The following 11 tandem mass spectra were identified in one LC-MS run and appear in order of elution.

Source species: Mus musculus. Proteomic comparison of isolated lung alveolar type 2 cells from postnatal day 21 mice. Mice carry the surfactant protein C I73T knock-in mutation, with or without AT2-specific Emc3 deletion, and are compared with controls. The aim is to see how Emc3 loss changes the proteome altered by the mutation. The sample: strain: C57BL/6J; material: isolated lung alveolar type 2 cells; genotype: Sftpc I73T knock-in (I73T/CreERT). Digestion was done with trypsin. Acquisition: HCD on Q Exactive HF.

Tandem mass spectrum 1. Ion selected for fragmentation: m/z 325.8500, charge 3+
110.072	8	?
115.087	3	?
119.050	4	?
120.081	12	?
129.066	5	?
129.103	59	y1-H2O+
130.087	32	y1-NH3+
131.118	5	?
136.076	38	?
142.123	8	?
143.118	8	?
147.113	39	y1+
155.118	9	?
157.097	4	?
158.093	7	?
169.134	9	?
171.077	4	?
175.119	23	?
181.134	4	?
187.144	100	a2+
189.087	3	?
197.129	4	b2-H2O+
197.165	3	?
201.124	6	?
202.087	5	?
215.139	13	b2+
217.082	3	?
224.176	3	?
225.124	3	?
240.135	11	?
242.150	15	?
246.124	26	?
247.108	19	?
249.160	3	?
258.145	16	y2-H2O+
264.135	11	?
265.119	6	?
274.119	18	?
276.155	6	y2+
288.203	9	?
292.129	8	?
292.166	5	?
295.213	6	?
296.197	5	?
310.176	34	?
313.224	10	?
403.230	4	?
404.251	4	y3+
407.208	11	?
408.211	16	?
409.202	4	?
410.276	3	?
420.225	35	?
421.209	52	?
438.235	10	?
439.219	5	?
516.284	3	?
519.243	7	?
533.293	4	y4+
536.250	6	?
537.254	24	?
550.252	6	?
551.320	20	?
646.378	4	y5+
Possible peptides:
1. LTDLEKEK, very strong, 99%
Monoisotopic mass: 974.5284 Da | Precursor error: -0.3 ppm | Bond coverage: 6 of 7 | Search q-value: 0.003 | Species: Mus musculus | Order not shown by the fragments: L1-T2

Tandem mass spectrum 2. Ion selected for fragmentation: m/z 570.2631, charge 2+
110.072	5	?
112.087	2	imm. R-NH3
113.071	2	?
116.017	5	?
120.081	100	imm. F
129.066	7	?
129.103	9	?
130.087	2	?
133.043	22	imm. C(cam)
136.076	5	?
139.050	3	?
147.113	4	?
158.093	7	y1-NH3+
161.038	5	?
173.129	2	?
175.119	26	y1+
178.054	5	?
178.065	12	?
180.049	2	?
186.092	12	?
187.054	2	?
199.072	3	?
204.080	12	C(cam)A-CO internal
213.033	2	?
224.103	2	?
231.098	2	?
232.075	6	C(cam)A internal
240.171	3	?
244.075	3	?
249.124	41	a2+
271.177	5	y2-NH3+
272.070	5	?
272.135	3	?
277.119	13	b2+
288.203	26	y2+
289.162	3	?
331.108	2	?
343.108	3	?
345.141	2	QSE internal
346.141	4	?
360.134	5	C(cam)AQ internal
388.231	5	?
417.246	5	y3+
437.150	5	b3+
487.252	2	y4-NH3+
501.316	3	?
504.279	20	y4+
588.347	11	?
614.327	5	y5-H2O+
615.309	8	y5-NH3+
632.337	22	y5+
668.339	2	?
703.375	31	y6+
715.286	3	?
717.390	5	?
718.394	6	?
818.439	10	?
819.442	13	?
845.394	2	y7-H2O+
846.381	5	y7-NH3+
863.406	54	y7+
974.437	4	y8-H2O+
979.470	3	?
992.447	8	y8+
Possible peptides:
1. FEC(cam)AQSELR, very strong, 99%
Monoisotopic mass: 1138.5077 Da | Precursor error: +3.5 ppm | Bond coverage: 8 of 8 | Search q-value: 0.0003 | Species: Mus musculus | Order not shown by the fragments: none

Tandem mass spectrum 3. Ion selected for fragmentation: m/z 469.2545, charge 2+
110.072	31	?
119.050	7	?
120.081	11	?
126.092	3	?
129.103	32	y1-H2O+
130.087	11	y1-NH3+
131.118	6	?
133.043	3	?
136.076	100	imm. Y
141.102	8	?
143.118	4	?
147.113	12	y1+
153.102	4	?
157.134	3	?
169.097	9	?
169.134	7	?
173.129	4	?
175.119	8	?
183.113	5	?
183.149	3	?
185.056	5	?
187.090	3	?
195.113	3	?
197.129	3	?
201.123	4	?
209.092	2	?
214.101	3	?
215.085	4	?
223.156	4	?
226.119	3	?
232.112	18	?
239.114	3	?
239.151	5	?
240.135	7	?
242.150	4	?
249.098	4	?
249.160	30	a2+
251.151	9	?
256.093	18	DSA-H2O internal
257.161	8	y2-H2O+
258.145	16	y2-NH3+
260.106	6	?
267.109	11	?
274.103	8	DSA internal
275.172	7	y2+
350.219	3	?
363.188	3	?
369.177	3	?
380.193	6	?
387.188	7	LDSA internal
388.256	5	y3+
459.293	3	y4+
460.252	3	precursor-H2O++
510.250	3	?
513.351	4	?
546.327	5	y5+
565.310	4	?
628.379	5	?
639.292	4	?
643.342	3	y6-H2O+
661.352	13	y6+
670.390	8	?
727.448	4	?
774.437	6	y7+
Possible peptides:
1. YLDSALQK, very strong, 99%
Monoisotopic mass: 936.4916 Da | Precursor error: +3.0 ppm | Bond coverage: 7 of 7 | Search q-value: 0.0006 | Species: Mus musculus | Order not shown by the fragments: none

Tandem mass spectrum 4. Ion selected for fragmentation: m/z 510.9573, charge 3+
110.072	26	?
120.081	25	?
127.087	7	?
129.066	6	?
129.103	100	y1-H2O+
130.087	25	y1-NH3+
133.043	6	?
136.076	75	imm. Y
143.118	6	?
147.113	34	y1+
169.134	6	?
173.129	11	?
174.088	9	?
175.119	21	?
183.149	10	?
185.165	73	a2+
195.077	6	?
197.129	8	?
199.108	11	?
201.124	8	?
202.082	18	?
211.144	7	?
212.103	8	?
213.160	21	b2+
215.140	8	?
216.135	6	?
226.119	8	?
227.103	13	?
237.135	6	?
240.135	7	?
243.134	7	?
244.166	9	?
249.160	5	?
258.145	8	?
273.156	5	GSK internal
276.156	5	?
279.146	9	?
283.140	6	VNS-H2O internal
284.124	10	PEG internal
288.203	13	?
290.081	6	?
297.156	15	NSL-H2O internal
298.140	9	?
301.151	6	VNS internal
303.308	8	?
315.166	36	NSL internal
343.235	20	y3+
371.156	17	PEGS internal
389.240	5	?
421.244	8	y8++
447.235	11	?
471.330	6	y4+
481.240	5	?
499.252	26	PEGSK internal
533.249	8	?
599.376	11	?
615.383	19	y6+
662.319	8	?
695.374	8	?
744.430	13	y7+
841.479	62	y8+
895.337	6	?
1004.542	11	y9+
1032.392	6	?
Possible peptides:
1. LVNSLYPEGSKPVK, very strong, 99%
Monoisotopic mass: 1529.8453 Da | Precursor error: +3.1 ppm | Bond coverage: 8 of 13 | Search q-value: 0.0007 | Species: Mus musculus | Order not shown by the fragments: L1-V2, N3-L5, G9-S10, P12-V13

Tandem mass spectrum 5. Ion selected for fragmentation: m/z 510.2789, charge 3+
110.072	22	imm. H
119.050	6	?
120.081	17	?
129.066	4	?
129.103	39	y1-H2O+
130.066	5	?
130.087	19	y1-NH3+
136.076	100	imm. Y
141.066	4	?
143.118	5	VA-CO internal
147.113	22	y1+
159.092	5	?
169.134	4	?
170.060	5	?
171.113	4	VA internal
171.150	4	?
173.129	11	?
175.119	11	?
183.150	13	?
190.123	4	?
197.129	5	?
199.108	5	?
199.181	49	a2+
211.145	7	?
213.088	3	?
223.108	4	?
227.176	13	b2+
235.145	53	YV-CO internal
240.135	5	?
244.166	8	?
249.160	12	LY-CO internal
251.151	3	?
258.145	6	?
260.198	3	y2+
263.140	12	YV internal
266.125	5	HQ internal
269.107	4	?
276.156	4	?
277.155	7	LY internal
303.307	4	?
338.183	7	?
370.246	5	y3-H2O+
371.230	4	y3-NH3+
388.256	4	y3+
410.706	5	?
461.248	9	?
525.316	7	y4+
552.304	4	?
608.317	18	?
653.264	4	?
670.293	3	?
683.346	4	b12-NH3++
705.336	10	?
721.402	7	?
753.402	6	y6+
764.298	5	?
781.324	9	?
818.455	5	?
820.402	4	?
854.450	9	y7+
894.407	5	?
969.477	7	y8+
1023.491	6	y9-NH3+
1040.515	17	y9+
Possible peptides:
1. LLYVADTNNHQIK, very strong, 99%
Monoisotopic mass: 1527.8045 Da | Precursor error: +6.7 ppm | Bond coverage: 9 of 12 | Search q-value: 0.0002 | Species: Mus musculus | Order not shown by the fragments: Y3-V4

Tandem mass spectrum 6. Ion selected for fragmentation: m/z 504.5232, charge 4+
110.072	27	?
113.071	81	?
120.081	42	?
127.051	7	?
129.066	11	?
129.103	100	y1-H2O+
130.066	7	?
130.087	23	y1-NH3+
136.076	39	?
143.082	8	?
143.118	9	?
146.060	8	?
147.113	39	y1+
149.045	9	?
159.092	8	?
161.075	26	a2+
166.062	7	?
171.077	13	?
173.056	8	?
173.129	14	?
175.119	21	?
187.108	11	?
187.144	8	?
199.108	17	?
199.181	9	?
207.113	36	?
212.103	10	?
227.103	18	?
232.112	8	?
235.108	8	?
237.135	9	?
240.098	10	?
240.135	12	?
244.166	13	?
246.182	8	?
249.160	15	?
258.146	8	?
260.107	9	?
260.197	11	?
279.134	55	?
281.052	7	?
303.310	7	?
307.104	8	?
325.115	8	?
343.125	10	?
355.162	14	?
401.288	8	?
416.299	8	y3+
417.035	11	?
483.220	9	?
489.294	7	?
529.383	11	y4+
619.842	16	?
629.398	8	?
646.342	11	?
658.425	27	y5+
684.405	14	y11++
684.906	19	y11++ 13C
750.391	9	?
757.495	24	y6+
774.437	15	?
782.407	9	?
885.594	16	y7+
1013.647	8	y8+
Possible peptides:
1. GMGDSTVPEQQKVELLRK, strong, 90%
Monoisotopic mass: 2014.0517 Da | Precursor error: +5.9 ppm | Bond coverage: 8 of 17 | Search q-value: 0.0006 | Species: Mus musculus | Order not shown by the fragments: G1-V7, P8-Q10, L16-R17

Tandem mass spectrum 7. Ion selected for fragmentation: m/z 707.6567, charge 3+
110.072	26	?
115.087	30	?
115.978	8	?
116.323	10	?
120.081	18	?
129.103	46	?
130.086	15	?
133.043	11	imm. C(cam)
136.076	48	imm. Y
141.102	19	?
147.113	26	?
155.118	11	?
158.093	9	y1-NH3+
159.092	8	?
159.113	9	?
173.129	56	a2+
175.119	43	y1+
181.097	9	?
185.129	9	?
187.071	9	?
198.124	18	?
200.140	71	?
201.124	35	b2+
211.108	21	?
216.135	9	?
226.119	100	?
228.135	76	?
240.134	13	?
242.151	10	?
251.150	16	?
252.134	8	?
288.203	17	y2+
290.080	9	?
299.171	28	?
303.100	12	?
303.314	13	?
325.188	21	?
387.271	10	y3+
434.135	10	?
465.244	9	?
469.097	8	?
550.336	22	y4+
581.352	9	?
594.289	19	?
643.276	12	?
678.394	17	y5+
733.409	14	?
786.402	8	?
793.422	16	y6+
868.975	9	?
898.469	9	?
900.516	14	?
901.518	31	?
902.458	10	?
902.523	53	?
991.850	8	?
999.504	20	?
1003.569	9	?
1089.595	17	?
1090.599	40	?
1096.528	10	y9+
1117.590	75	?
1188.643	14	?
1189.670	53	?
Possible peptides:
1. TVVSC(cam)EGYESSEDQYVLR, strong, 90%
Monoisotopic mass: 2119.9368 Da | Precursor error: +5.4 ppm | Bond coverage: 8 of 17 | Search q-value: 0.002 | Species: Mus musculus | Order not shown by the fragments: T1-V2, V3-E9, S10-E12

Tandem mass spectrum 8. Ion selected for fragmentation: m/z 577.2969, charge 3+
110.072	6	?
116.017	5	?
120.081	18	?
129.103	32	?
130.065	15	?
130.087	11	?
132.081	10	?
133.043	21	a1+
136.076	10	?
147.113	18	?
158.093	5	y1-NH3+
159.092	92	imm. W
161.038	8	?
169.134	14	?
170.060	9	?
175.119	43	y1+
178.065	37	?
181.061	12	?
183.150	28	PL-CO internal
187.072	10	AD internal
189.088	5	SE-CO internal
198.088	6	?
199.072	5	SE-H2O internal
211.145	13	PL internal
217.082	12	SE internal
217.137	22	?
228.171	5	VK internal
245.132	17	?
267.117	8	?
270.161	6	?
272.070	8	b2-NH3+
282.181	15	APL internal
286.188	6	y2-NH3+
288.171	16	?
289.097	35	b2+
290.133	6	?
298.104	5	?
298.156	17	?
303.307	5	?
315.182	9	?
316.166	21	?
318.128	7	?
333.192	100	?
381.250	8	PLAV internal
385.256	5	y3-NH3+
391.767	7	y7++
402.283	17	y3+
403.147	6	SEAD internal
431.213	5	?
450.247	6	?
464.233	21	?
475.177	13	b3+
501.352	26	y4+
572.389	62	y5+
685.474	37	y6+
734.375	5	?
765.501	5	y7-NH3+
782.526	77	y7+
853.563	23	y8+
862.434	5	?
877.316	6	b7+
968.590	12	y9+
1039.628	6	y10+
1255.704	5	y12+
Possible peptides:
1. C(cam)QWSEADAPLAVVKR, very strong, 99%
Monoisotopic mass: 1728.8617 Da | Precursor error: +4.1 ppm | Bond coverage: 11 of 14 | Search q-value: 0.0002 | Order not shown by the fragments: C1-Q2, S4-E5, V13-K14

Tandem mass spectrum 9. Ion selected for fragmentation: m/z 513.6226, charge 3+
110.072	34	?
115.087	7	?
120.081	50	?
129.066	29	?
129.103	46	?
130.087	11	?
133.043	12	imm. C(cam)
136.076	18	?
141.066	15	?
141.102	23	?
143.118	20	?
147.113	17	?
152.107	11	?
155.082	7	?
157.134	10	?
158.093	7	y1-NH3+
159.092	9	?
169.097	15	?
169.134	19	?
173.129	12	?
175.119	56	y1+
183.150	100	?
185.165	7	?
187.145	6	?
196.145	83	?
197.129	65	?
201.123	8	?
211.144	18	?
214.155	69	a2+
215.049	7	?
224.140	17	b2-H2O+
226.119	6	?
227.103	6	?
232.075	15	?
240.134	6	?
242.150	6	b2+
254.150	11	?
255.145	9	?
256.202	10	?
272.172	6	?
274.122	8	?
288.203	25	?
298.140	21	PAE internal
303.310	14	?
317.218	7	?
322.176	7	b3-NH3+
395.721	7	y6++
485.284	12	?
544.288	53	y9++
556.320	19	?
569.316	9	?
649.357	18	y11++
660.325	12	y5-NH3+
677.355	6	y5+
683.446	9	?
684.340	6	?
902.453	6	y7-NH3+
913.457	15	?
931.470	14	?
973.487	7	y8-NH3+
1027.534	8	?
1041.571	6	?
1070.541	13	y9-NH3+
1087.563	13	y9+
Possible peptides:
1. QLPIPAELSC(cam)VRR, strong, 90%
Monoisotopic mass: 1537.8399 Da | Precursor error: +4.0 ppm | Bond coverage: 5 of 12 | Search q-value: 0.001 | Species: Mus musculus | Order not shown by the fragments: Q1-L2, P3-I4, P5-E7, S9-R12

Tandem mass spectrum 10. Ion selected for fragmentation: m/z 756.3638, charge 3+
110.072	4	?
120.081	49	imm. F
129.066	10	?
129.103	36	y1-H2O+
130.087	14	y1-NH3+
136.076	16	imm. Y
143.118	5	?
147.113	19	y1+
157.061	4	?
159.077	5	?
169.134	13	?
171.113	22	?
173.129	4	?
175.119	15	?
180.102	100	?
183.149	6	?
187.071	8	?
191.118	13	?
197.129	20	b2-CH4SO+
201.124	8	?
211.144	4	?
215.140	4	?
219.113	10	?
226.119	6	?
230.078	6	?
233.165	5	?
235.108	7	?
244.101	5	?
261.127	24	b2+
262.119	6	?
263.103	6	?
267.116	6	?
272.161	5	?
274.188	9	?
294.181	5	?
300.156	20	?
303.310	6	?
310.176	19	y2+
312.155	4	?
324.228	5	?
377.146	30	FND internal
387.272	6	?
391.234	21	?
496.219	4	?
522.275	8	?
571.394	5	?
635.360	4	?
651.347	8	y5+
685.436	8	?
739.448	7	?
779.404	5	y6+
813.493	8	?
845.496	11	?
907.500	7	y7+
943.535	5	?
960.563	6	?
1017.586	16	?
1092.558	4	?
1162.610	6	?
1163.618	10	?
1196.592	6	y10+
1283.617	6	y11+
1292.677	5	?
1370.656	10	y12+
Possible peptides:
1. LM(ox)FNDFLSSSSDKQNNLYK, very strong, 99%
Monoisotopic mass: 2266.0576 Da | Precursor error: +5.3 ppm | Bond coverage: 9 of 18 | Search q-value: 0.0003 | Species: Mus musculus | Order not shown by the fragments: L1-M2, F3-L7, S10-D12, N15-L17

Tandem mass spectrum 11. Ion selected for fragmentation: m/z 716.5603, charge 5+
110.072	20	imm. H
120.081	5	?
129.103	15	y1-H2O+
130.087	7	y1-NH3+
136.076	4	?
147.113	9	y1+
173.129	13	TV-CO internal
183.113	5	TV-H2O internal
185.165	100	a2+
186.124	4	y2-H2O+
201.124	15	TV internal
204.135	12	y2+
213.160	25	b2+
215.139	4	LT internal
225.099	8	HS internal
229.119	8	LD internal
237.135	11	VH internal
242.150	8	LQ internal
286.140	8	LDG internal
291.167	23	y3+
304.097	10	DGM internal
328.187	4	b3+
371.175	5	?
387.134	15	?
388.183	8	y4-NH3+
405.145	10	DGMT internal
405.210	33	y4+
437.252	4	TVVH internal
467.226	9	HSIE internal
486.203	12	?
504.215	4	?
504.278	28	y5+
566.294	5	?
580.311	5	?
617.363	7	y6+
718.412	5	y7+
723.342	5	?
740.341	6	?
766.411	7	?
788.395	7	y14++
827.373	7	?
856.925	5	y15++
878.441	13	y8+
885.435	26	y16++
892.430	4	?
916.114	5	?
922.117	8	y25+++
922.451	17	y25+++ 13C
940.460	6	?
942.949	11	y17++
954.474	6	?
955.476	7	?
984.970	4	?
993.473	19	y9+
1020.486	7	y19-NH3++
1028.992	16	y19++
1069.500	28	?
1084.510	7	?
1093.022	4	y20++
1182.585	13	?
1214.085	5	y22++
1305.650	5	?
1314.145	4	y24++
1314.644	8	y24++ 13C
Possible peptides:
1. VLDGMTVVHSIELQATDGHDRPLTDC(cam)TIVNSGK, very strong, 99%
Monoisotopic mass: 3577.7505 Da | Precursor error: +4.1 ppm | Bond coverage: 20 of 32 | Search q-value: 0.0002 | Species: Mus musculus | Order not shown by the fragments: V1-L2, G4-V8, S10-I11, E12-L13, A15-T16, D20-T24